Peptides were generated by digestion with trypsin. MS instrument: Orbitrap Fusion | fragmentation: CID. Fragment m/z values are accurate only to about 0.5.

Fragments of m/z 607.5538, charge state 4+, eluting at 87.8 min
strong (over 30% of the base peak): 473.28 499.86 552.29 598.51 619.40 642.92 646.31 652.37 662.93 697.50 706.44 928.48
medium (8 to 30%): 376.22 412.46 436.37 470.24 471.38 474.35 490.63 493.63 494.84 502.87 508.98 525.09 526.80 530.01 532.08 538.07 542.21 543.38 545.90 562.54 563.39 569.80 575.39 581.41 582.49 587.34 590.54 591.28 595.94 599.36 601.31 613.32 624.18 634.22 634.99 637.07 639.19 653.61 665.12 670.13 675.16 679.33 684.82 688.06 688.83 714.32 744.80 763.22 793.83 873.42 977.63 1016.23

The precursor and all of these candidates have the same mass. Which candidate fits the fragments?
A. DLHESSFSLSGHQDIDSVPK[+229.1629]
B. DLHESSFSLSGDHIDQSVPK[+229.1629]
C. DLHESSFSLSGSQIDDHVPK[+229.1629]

Answer: C (DLHESSFSLSGSQIDDHVPK[+229.1629]). b and y ions matched in the spectrum: 21 for A, 21 for B and 26 for C.

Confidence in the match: very high
Fragment ions: {"376.22": "y(1)", "473.28": "y(2)", "662.93": "y(10)^2", "706.44": "y(11)^2", "763.22": "y(12)^2", "552.29": "b(10)^2", "624.18": "b(12)^2", "744.80": "b(14)^2", "928.48": "b(17)^2", "619.40": "b(17)^3", "652.37": "b(18)^3", "508.98": "b(9)^2 or y(12)^3", "474.35": "y(2) M+1"}